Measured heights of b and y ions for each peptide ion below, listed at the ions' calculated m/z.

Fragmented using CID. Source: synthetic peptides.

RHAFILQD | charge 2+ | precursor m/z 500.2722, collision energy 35
262.1034=10.0 (y2+)
294.1673=4.0 (b2+)
313.1821=5.0 (b5++)
365.2044=5.0 (b3+)
369.7241=18.0 (b6++)
375.1874=14.0 (y3+)
433.7534=100.0 (b7++)
488.2715=9.0 (y4+)
512.2728=9.0 (b4+)
625.3569=42.0 (b5+)
635.3399=4.0 (y5+)
706.3770=2.0 (y6+)
738.4410=38.0 (b6+)

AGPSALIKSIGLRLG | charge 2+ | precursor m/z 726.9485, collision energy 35
313.1506=4.0 (b4+)
345.2245=8.0 (y3+)
384.1878=8.0 (b5+)
422.2742=1.0 (y8++)
458.3085=8.0 (y4+)
469.7871=8.0 (b10++)
497.2718=28.0 (b6+)
498.2979=6.0 (b11++)
515.3300=39.0 (y5+)
535.3582=3.0 (y10++)
570.8768=6.0 (y11++)
610.3559=28.0 (b7+)
614.3928=3.0 (y12++)
628.4141=25.0 (y6+)
632.8904=51.0 (b13++)
662.9192=60.0 (y13++)
689.4324=27.0 (b14++)
691.4299=14.0 (y14++)
715.4461=88.0 (y7+)
738.4509=4.0 (b8+)
825.4828=13.0 (b9+)
843.5411=100.0 (y8+)
938.5670=11.0 (b10+)
956.6251=72.0 (y9+)
995.5884=7.0 (b11+)
1069.7092=40.0 (y10+)
1108.6725=6.0 (b12+)
1140.7463=10.0 (y11+)
1227.7783=4.0 (y12+)

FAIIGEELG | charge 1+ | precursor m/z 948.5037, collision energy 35
332.1969=2.0 (b3+)
445.2809=3.0 (b4+)
502.3024=2.0 (b5+)
504.2300=2.0 (y5+)
617.3141=13.0 (y6+)
631.3450=9.0 (b6+)
730.3981=7.0 (y7+)
760.3876=59.0 (b7+)
873.4716=100.0 (b8+)

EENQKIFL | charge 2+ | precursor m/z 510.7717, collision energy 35
259.0925=4.8 (b2+)
260.6783=4.8 (y4++)
279.1703=100.0 (y2+)
371.6901=6.0 (b6++)
373.1354=3.6 (b3+)
381.7291=10.8 (y6++)
392.2544=7.2 (y3+)
445.2243=45.8 (b7++)
446.2504=9.6 (y7++)
520.3494=24.1 (y4+)
629.2889=4.8 (b5+)
648.4079=4.8 (y5+)
742.3730=41.0 (b6+)
762.4509=13.3 (y6+)
889.4414=24.1 (b7+)

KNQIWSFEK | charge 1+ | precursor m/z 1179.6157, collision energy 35
423.2238=3.0 (y3+)
484.2878=4.0 (b4+)
510.2558=8.0 (y4+)
670.3671=19.0 (b5+)
696.3351=54.0 (y5+)
757.3992=14.0 (b6+)
809.4192=18.0 (y6+)
904.4676=44.0 (b7+)
937.4778=15.0 (y7+)
1033.5101=77.0 (b8+)
1051.5208=100.0 (y8+)

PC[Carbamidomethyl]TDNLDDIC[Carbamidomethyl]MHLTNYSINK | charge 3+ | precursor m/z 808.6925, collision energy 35
258.0907=7.0 (b2+)
261.1557=5.0 (y2+)
359.1384=4.0 (b3+)
374.2398=2.0 (y3+)
461.2718=9.0 (y4+)
474.1653=13.0 (b4+)
476.7585=4.0 (y8++)
545.2880=6.0 (y9++)
588.2083=5.0 (b5+)
610.8082=4.0 (y10++)
624.3351=6.0 (y5+)
690.8235=17.0 (y11++)
701.2923=9.0 (b6+)
736.7838=17.0 (b12++)
738.3781=13.0 (y6+)
747.3656=24.0 (y12++)
793.3258=12.0 (b13++)
816.3193=6.0 (b7+)
839.4258=25.0 (y7+)
843.8497=3.0 (b14++)
862.3925=27.0 (y14++)
900.8711=5.0 (b15++)
918.9346=13.0 (y15++)
931.3462=23.0 (b8+)
952.5098=22.0 (y8+)
975.9561=33.0 (y16++)
982.4028=7.0 (b16++)
1025.9188=5.0 (b17++)
1033.4695=22.0 (y17++)
1044.4303=5.0 (b9+)
1082.4608=2.0 (b18++)
1083.9934=100.0 (y18++)
1089.5687=16.0 (y9+)
1139.4823=12.0 (b19++)
1164.0087=26.0 (y19++)
1204.4609=3.0 (b10+)
1220.6093=6.0 (y10+)
1335.5013=4.0 (b11+)
1380.6399=4.0 (y11+)
1493.7239=2.0 (y12+)

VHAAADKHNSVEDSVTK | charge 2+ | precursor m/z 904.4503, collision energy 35
308.1717=28.0 (b3+)
347.2289=8.0 (y3+)
379.2088=9.0 (b4+)
434.2609=61.0 (y4+)
450.2459=13.0 (b5+)
472.7385=2.0 (b9++)
549.2878=25.0 (y5+)
558.2700=2.0 (y10++)
565.2729=50.0 (b6+)
565.7887=33.0 (b11++)
622.3175=2.0 (y11++)
630.3100=5.0 (b12++)
678.3304=20.0 (y6+)
679.8309=10.0 (y12++)
687.8235=11.0 (b13++)
693.3679=29.0 (b7+)
715.3495=2.0 (y13++)
731.3395=14.0 (b14++)
750.8681=6.0 (y14++)
777.3989=18.0 (y7+)
780.8737=39.0 (b15++)
786.3867=68.0 (y15++)
830.4268=3.0 (b8+)
831.3975=38.0 (b16++)
854.9161=24.0 (y16++)
864.4309=23.0 (y8+)
944.4697=9.0 (b9+)
978.4738=31.0 (y9+)
1031.5017=6.0 (b10+)
1115.5327=100.0 (y10+)
1130.5702=19.0 (b11+)
1243.6277=66.0 (y11+)
1259.6127=9.0 (b12+)
1358.6547=23.0 (y12+)
1374.6396=61.0 (b13+)
1429.6918=12.0 (y13+)
1461.6718=4.0 (b14+)
1500.7289=30.0 (y14+)
1560.7401=9.0 (b15+)
1571.7660=9.0 (y15+)

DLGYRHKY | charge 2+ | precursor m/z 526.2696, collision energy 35
182.0812=2.0 (y1+)
229.1183=6.0 (b2+)
286.1397=2.0 (b3+)
310.1761=8.0 (y2+)
371.6852=2.0 (b6++)
383.7034=2.0 (y5++)
412.2141=38.0 (y6++)
435.7327=100.0 (b7++)
447.2350=3.0 (y3+)
468.7561=59.0 (y7++)
603.3362=3.0 (y4+)
605.3042=4.0 (b5+)
742.3631=14.0 (b6+)
766.3995=2.0 (y5+)
823.4210=11.0 (y6+)
870.4581=1.0 (b7+)

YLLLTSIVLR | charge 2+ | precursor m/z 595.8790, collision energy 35
175.1190=1.0 (y1+)
277.1547=42.0 (b2+)
288.2030=8.0 (y2+)
344.7213=6.0 (y6++)
387.2714=21.0 (y3+)
390.2387=39.0 (b3+)
401.2633=1.0 (y7++)
457.8053=7.0 (y8++)
500.3555=15.0 (y4+)
503.3228=35.0 (b4+)
514.3474=2.0 (y9++)
587.3875=64.0 (y5+)
604.3705=7.0 (b5+)
688.4352=91.0 (y6+)
691.4025=7.0 (b6+)
801.5193=58.0 (y7+)
804.4866=7.0 (b7+)
903.5550=7.0 (b8+)
914.6033=100.0 (y8+)
1016.6390=7.0 (b9+)
1027.6874=2.0 (y9+)

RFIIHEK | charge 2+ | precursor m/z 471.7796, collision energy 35
147.1128=11.5 (y1+)
263.6528=1.3 (y4++)
265.6761=3.8 (b4++)
276.1554=25.6 (y2+)
304.1768=3.8 (b2+)
320.1949=2.6 (y5++)
334.2056=46.1 (b5++)
393.7291=10.3 (y6++)
398.7269=66.7 (b6++)
413.2143=20.5 (y3+)
417.2609=19.2 (b3+)
526.2984=7.7 (y4+)
530.3449=42.3 (b4+)
639.3824=9.0 (y5+)
667.4039=100.0 (b5+)
786.4509=7.7 (y6+)
796.4464=68.0 (b6+)

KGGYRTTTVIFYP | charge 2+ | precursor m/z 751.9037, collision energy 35
279.1339=3.0 (y2+)
539.2864=4.0 (y4+)
612.8404=10.0 (b11++)
638.3548=8.0 (y5+)
659.3455=1.0 (y11++)
663.3573=2.0 (b6+)
687.8563=1.0 (y12++)
694.3721=100.0 (b12++)
964.5211=4.0 (b9+)
1077.6051=6.0 (b10+)
1224.6736=6.0 (b11+)
1260.6624=2.0 (y10+)
1317.6837=2.0 (y11+)
1374.7052=1.0 (y12+)